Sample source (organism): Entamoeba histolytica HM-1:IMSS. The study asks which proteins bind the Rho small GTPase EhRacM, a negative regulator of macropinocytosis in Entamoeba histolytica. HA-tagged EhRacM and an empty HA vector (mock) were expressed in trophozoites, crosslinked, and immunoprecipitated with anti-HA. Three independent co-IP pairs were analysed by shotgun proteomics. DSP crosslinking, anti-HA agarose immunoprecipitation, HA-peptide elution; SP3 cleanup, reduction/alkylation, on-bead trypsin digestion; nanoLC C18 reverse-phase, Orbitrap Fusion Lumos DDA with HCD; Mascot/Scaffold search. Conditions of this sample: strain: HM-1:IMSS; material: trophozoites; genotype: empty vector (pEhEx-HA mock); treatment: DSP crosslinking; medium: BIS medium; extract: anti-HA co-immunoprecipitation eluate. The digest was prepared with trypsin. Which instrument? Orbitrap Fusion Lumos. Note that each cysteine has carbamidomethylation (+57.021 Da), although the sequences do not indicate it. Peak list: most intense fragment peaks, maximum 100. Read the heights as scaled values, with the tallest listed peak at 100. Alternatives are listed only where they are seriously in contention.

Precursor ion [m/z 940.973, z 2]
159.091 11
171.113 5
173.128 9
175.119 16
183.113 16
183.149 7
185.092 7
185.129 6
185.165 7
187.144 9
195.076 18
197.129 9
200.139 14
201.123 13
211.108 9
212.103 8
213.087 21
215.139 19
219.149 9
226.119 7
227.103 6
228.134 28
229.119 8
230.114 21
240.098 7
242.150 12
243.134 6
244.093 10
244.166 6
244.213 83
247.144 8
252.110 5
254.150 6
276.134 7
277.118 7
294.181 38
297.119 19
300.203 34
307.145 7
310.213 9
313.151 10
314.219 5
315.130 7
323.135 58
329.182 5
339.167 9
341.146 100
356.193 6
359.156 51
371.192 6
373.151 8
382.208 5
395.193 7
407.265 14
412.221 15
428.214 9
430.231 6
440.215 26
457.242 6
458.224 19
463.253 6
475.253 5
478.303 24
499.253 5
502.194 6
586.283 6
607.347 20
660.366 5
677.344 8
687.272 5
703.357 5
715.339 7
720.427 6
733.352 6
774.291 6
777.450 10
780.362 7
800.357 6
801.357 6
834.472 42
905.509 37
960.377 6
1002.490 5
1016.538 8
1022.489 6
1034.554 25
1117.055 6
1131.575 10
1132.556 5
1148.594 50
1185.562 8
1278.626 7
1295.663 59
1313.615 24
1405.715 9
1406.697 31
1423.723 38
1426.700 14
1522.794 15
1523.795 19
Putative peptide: ETQVQFNEAGGIEALFK
Confidence: confident, 99%
Could also be: n/a
Chemical formula: C84H129N21O28
Theoretical neutral mass: 1879.9316 Da
Share of listed intensity explained: 59%
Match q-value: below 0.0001
Neutral mass: 1879.931 Da
Annotated peaks: 171.113 is internal-GI, 185.129 is internal-AL, 200.139 is internal-QV-CO, 212.103 is internal-TQ-H2O, 213.087 is b2-H2O, 215.139 is internal-IE-CO, 228.134 is internal-QV, 230.114 is internal-TQ, 243.134 is internal-IE, 244.093 is internal-NE, 276.134 is internal-QF, 294.181 is y2, 297.119 is internal-NEA-H2O, 315.130 is internal-NEA, 329.182 is internal-TQV, 341.146 is b3-H2O, 356.193 is internal-QVQ, 359.156 is b3, 371.192 is internal-GIEA, 407.265 is y3, 430.231 is a4, 440.215 is b4-H2O, 457.242 is internal-TQVQ, 458.224 is b4, 478.303 is y4, 586.283 is b5, 607.347 is y5, 703.357 is y13-H2O++, 715.339 is b6-H2O, 720.427 is y6, 733.352 is b6, 777.450 is y7, 834.472 is y8, 905.509 is y9, 1016.538 is y10-H2O, 1034.554 is y10, 1131.575 is y11-NH3, 1148.594 is y11, 1278.626 is y12-NH3, 1295.663 is y12, 1405.715 is y13-H2O, 1406.697 is y13-NH3, 1423.723 is y13, 1522.794 is y14, 1523.795 is y14 isotope